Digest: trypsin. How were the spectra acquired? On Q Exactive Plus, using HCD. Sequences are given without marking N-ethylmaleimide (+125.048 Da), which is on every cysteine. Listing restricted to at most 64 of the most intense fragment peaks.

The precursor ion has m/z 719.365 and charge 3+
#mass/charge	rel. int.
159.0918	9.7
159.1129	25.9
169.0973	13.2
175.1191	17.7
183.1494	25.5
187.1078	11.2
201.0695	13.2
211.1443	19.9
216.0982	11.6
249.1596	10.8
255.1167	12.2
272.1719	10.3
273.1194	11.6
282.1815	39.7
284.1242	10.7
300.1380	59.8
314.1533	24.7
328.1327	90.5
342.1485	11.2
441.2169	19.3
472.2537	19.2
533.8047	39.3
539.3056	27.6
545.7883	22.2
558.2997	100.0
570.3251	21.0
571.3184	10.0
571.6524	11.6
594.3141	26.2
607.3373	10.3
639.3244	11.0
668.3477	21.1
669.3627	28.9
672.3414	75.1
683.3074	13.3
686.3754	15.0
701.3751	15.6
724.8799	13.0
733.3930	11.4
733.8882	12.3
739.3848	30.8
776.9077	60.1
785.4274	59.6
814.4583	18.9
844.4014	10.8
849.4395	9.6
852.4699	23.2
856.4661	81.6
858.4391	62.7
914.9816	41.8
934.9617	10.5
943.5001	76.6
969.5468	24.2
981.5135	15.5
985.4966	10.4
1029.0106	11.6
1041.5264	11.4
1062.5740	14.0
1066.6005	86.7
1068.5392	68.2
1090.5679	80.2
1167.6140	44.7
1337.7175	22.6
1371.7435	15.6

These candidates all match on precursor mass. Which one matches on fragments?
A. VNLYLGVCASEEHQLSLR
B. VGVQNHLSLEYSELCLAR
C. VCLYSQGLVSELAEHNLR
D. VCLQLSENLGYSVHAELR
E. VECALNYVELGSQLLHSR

C, that is, VCLYSQGLVSELAEHNLR.

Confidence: very strong, 99%
What each peak is:
m/z 328.1327: b_2
m/z 1068.5392: y_9
m/z 858.4391: y_15^2
m/z 776.9077: y_14^2
m/z 300.1380: a_2
m/z 1167.6140: y_10
m/z 914.9816: y_16^2
m/z 739.3848: y_6
m/z 669.3627: y_12^2
m/z 539.3056: y_4
m/z 852.4699: y_7
m/z 1337.7175: y_12
m/z 668.3477: y_5
m/z 441.2169: b_3
m/z 175.1191: y_1
m/z 981.5135: y_8
m/z 724.8799: y_13-17^2
m/z 733.8882: y_13^2 isotope
m/z 273.1194: int(SQG)
m/z 1029.0106: y_17^2
m/z 733.3930: y_13^2
m/z 849.4395: y_15-18^2